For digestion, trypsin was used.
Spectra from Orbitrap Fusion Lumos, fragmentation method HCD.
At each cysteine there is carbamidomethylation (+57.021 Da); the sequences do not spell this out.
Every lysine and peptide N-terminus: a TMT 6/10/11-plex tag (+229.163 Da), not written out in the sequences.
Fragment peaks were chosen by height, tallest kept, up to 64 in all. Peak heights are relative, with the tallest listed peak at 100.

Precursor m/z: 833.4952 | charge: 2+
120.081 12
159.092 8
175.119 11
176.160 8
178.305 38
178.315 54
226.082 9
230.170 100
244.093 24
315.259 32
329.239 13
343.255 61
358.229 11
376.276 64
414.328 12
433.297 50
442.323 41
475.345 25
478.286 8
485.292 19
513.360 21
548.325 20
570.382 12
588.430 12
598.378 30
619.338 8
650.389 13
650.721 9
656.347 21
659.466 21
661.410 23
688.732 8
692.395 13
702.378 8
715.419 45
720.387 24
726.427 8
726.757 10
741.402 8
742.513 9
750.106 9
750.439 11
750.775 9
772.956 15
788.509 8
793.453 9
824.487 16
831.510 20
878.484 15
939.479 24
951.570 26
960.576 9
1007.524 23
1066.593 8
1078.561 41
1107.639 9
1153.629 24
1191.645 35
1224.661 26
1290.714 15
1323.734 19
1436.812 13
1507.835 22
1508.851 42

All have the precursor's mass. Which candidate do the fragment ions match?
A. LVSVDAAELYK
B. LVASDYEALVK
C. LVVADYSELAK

(B)

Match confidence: 99%
Fragment annotation: 230.170: cleaved tag, 315.259: a1, 343.255: b1, 376.276: y1, 414.328: a2, 442.323: b2, 475.345: y2, 513.360: b3, 588.430: y3, 659.466: y4, 715.419: b5, 788.509: y5, 824.487: precursor-H2O^2, 878.484: b6, 951.570: y6, 1007.524: b7, 1066.593: y7, 1078.561: b8, 1153.629: y8, 1191.645: b9, 1224.661: y9, 1290.714: b10, 1323.734: y10